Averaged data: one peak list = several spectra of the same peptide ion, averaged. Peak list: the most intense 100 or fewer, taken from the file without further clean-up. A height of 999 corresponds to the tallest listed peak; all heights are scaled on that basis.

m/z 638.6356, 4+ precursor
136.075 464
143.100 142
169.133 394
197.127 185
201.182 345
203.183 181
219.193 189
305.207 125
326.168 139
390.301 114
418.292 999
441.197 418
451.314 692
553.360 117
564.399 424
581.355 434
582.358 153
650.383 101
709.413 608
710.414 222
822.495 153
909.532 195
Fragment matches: y1 = 451.314, y2 = 564.399, b1 = 418.292, b2 = 581.355, b3 = 709.413, b4 = 822.495, b5 = 909.532, a1 = 390.301, a2 = 553.360, internal PV-CO = 169.133, internal PV = 197.127, internal PVE = 326.168, internal PVED = 441.197, imm Y = 136.075, cleaved tag = 305.207, b2 M+1 = 582.358, b3 M+1 = 710.414
Ranked matches:
1) [iTRAQ8plex]-LYQLSPVEDLELGLLLK[iTRAQ8plex] (confidence 90%)
PTMs: an iTRAQ 8-plex tag on the N-terminus and an iTRAQ 8-plex tag on K17
Formula: C105[13C]14H199N25[15N]2O33
Monoisotopic mass: 2550.5134 Da
Explained intensity: 86%
Cleavages seen: 7 of 16
Taxon: Arabidopsis thaliana
Stretches of unproven order: P6-L15

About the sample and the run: Sample species: Arabidopsis thaliana. The spectra were recorded with HCD fragmentation.